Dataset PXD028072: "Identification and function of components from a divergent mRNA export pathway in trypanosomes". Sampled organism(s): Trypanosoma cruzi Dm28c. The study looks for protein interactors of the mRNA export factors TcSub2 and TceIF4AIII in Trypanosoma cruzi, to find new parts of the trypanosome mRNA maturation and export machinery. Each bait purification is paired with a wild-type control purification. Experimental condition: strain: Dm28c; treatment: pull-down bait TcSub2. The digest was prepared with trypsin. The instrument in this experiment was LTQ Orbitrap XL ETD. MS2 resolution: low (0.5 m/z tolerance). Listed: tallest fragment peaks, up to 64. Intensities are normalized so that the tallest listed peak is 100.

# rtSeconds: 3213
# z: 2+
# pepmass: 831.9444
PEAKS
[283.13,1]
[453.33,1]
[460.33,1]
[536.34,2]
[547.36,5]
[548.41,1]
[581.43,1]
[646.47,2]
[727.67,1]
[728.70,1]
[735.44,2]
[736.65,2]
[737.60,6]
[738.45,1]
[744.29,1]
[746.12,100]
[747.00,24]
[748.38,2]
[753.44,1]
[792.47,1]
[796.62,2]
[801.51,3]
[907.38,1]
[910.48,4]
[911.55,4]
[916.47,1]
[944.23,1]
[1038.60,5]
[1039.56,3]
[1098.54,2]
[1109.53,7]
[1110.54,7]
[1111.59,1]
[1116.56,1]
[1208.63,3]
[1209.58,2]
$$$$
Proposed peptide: ATPGQVAQYTVSTLAR (prob. 99%)
Calculated monoisotopic mass: 1661.8737 Da | Backbone bonds with an ion: 8 of 15 | Taxon: Trypanosoma cruzi | Precursor neutral mass: 1661.874 Da | Residues the ladder does not order: A1-T2, P3-Q5, T10-V11, T13-R16
Fragment assignments:
460.33 y4
536.34 b6-H2O
547.36 y5
548.41 y5+i
746.12 y14²⁺
753.44 b8
910.48 y8
916.47 b9
1038.60 y9
1039.56 y9+i
1098.54 b11-H2O
1109.53 y10
1116.56 b11
1208.63 y11
1209.58 y11+i